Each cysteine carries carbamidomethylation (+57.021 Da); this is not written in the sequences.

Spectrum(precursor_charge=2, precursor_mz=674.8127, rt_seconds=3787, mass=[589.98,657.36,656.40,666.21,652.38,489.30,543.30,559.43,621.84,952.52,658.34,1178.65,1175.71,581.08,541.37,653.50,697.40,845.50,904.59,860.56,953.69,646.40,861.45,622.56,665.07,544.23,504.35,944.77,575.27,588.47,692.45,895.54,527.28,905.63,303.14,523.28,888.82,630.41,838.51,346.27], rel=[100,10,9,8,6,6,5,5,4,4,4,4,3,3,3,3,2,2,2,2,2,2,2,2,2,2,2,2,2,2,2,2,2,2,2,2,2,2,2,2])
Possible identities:
1) GLPEGGWYGEQR: 99%
Modified residues: none
Molecular formula: C60H85N17O19
Monoisotopic mass: 1347.6208 Da
Error: -7.3 ppm
Bonds covered: 6 of 11
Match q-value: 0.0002
Source protein: Lipoprotein (MXAN_0659, Q1DEJ6)
Measured neutral mass: 1347.611 Da
Peak assignments: 489.30 = y4, 541.37 = y9++, 589.98 = y10++, 646.40 = y11++, 652.38 = y5, 653.50 = y5 M+1, 697.40 = b7, 860.56 = b8, 952.52 = y8, 953.69 = y8 M+1, 1178.65 = y10

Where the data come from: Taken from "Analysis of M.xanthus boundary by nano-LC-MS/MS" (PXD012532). The biological source of the sample is Myxococcus xanthus DK 1622. Sample conditions: strain: DK1622; material: colony cells from interaction zone; medium: CTT agar (1.5%); pairing: wild type with wild type (non-boundary); genotype: wild type. The digest was prepared with trypsin. Fragmentation by CID; spectra measured on LTQ Orbitrap Velos. Fragment tolerance: 0.5 m/z.